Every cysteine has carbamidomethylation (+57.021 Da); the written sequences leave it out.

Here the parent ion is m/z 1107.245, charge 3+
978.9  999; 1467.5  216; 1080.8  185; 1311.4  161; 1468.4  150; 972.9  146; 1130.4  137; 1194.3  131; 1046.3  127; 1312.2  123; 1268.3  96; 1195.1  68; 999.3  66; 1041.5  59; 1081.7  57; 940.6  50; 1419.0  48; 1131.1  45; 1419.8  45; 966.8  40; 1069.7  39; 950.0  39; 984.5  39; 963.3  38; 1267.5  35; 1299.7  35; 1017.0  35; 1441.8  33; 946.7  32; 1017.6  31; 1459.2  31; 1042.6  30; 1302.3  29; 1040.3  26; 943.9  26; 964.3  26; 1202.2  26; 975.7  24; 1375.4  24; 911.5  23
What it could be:
  LASDPSQSFKVYATLRDLASQGPLLEAAQSR: 0.90
PTMs: none | Molecular formula: C145H235N41O48 | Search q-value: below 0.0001 | Residues whose order the peaks leave open: L1-A2, S3-D4, S8-F9, Y12-Q21, P23-R31
Ions assigned:
ion	m/z
y27³⁺	978.9
y9	984.5
y10	1041.5
y10+i	1042.6
y29³⁺	1046.3
y20²⁺	1080.8
y21²⁺	1130.4
y22²⁺	1194.3
y24²⁺	1311.4
y25²⁺	1375.4
y26²⁺	1419.0
y27²⁺	1467.5

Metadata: The material is from Bos taurus. Proteolytic enzyme: trypsin. Spectra were acquired on LTQ Orbitrap Velos. Fragment masses are of low resolution, good to about 0.5 m/z.